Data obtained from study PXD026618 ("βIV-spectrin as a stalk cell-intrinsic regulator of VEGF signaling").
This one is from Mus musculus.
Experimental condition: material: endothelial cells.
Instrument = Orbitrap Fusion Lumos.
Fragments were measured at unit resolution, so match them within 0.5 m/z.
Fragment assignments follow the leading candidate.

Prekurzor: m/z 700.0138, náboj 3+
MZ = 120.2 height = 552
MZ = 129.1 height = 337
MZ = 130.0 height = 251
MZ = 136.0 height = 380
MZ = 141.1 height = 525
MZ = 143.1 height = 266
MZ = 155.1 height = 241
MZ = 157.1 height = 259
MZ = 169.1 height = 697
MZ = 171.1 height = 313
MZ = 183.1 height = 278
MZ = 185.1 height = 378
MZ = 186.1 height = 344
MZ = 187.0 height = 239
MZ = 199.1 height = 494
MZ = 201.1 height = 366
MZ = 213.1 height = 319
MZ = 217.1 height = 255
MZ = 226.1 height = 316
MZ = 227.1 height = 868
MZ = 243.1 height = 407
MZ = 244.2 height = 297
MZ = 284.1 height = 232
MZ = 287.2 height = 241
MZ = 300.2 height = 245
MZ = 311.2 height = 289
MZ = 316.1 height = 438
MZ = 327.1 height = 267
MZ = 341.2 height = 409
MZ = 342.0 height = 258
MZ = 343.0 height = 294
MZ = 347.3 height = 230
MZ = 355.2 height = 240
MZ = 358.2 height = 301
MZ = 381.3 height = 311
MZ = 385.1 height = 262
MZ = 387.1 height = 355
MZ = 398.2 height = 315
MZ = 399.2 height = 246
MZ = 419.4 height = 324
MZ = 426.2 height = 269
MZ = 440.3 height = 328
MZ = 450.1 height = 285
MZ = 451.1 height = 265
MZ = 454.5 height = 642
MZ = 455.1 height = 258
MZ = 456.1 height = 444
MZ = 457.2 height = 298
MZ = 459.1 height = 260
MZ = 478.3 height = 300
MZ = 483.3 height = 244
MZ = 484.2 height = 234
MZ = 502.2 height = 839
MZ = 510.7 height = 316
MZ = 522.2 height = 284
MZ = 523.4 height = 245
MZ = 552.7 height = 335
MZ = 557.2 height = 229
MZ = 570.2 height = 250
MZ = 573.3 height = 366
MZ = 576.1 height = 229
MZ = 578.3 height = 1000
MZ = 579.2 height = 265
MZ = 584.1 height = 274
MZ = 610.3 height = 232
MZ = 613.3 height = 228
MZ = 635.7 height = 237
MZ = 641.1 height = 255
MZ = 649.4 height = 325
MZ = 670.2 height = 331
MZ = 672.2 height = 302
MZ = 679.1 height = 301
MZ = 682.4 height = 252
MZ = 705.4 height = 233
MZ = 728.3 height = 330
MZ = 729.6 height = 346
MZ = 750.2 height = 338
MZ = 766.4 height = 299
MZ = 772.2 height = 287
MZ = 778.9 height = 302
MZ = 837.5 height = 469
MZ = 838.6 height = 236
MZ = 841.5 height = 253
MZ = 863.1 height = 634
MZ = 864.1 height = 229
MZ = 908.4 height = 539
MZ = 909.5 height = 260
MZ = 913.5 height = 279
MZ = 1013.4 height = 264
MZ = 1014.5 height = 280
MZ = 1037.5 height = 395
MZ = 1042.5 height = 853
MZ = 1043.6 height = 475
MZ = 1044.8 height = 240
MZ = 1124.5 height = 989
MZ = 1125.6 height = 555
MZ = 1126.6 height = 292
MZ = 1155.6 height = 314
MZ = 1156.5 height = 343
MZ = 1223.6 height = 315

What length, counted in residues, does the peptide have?
A total of 20 residues.

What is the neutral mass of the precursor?
2097.020 Da, calculated as (m/z − 1.00728) × 3.

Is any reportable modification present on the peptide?
The answer is yes: acetylation on the N-terminus.

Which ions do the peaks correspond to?
| m/z | ion |
|---|---|
| 578.3 | y5 |
| 1124.5 | y11 |
| 227.1 | b2 |
| 863.1 | y17++ |
| 1125.6 | y11 isotope |
| 120.2 | imm(F) |
| 908.4 | y9 |
| 199.1 | a2 |
| 837.5 | y8 |
| 1037.5 | y10 |
| 129.1 | y1-H2O |
| 670.2 | y13++ |
| 1223.6 | y12 |
| 778.9 | y15++ |
| 450.1 | y3 |
| 522.2 | b10-H2O++ |
| 579.2 | y5 isotope |
| 909.5 | y9 isotope |
| 838.6 | y8 isotope |
| 705.4 | y14++ |
| 347.3 | y6++ |

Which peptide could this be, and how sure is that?
[+42.0106]-ALFPAFADVSEASGDGAFRK
Probability: 0.99
Close rivals: nothing close

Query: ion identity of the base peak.
What appears at m/z 578.3 is y5, namely the last 5 residues (GAFRK), charge 1+.

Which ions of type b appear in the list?
b2.

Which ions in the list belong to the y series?
y3, y5, y6, y8, y9, y10, y11, y12, y13, y14, y15 and y17.